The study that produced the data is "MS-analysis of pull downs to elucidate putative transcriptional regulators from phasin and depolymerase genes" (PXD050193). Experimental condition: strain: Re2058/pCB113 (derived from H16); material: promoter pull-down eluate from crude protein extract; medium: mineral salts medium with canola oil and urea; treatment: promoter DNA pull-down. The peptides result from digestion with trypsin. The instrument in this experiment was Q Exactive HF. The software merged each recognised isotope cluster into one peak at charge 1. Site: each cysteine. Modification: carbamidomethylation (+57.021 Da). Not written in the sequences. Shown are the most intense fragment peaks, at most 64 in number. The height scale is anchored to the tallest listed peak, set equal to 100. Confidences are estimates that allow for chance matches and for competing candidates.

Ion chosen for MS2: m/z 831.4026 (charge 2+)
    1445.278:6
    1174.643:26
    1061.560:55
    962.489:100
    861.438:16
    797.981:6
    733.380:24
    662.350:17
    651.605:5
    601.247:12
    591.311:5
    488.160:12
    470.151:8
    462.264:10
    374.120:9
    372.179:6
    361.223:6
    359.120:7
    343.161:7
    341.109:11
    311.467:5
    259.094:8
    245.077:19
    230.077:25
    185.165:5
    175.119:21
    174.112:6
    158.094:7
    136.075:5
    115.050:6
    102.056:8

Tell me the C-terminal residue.
R, that is, arginine.

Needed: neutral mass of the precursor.
The expression (m/z − 1.00728) × 2 evaluates to 1660.791 Da.

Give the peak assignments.
175.119 → y(1)
361.223 → y(3)
462.264 → y(4)
591.311 → y(5)
662.350 → y(6)
733.380 → y(7)
861.438 → y(8)
962.489 → y(9)
1061.560 → y(10)
1174.643 → y(11)
115.050 → b(2)
230.077 → b(3)
359.120 → b(4)
488.160 → b(5)
601.247 → b(6)
158.094 → y(1)-NH3
341.109 → b(4)-H2O
470.151 → b(5)-H2O
245.077 → internal DE
259.094 → internal EE
372.179 → internal EEL
374.120 → internal DEE
102.056 → Imm-E

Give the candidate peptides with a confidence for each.
GGDEELVTQAAETSVR
P(correct): 99%

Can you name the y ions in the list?
y1, y3, y4, y5, y6, y7, y8, y9, y10 and y11.

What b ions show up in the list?
b2, b3, b4, b5 and b6.